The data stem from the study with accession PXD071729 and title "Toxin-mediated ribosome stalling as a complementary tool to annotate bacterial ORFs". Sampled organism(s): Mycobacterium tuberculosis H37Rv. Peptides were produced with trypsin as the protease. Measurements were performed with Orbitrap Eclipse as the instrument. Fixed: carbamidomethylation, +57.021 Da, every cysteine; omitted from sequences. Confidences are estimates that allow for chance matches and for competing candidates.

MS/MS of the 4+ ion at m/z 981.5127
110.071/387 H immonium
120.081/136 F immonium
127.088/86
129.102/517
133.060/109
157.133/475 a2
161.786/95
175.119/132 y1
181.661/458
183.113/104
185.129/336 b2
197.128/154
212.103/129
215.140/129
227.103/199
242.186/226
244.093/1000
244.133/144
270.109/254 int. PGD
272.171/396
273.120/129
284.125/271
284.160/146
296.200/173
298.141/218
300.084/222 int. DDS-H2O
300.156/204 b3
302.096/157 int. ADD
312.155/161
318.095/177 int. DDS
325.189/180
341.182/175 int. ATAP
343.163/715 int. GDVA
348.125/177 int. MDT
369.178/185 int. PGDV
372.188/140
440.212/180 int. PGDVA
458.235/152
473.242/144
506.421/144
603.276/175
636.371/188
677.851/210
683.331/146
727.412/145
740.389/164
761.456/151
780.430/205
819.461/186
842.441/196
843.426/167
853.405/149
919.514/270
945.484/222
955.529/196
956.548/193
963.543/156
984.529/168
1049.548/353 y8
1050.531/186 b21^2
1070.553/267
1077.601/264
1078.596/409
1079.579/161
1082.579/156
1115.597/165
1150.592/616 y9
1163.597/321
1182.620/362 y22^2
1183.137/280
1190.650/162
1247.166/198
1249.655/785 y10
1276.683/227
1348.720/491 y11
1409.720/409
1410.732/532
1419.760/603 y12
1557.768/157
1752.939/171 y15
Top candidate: LADDSLTAAMDTLLKPGDVATAPVHAVVTTEQQLFQR
Probability: 90%
Formula: C171H280N46O57S | Share of listed intensity explained: 37% | Bond coverage: 11 of 36 | Order not shown by the fragments: L1-A2, D4-K15, P16-T21, P23-H25, T30-Q36